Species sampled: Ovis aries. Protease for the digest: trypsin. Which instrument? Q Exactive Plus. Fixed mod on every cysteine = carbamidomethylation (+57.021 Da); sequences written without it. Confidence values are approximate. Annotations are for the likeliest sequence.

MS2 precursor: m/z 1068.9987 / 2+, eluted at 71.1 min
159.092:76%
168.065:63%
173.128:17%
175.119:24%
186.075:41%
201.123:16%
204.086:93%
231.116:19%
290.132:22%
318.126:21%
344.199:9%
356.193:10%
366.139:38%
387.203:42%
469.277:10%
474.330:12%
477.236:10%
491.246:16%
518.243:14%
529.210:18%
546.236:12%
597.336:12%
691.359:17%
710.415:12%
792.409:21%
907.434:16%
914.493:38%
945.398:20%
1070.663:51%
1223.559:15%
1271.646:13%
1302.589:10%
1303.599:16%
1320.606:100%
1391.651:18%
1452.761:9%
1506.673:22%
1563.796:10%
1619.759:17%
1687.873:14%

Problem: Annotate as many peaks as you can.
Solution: 159.092 immonium W; 173.128 a2; 201.123 b2; 290.132 int(WM-CO); 318.126 int(WM); 387.203 b3; 491.246 y4; 518.243 b4; 529.210 int(PGMQD); 546.236 int(WMLD); 691.359 y6; 792.409 y7; 907.434 y8; 1223.559 y11; 1302.589 y12-H2O; 1303.599 y12-H2O M+1; 1320.606 y12; 1391.651 y13; 1506.673 y14; 1619.759 y15

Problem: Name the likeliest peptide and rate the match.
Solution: TVWMLDAPGMQDTSLDQTK, probability 99%